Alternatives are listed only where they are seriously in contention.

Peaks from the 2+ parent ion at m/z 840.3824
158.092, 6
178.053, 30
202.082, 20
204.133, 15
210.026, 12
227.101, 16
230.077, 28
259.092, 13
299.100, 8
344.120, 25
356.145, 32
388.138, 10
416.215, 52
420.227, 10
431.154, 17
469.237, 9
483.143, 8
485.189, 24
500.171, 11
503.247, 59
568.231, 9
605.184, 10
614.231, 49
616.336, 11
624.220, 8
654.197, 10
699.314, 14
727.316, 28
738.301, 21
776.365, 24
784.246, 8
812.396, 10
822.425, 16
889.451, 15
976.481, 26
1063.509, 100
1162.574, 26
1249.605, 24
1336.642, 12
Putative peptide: [+57.0215]-GDNSSVSSLC[+57.0215]ISPDGK - 65%; or GD[+57.0215]NSSVSSLC[+57.0215]ISPDGK - 5%
Measured neutral mass: 1678.750 Da
Marked peaks, taking the likeliest candidate:
1063.509: y(10)
503.247: y(5)
416.215: y(4)
230.077: b(2)
976.481: y(9)
1162.574: y(11)
344.120: b(3)
776.365: y(7)
1249.605: y(12)
202.082: a(2)
431.154: b(4)
204.133: y(2)
889.451: y(8)
1336.642: y(13)
616.336: y(6)
500.171: b(5)-18

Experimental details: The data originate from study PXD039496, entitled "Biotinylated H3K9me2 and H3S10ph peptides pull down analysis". Source organism: Mus musculus. Experimental condition: strain: EGFP-SSC cell line; material: spermatogonial stem cell lysate; treatment: H3S10ph peptide bait; time: 48 h differentiation co-culture; extract: biotin-streptavidin peptide pull-down, on-bead digest. Cleavage enzyme: trypsin. Instrument | Orbitrap Fusion Lumos. Multiply charged fragments may be listed at their singly charged m/z, since the data were charge-deconvoluted.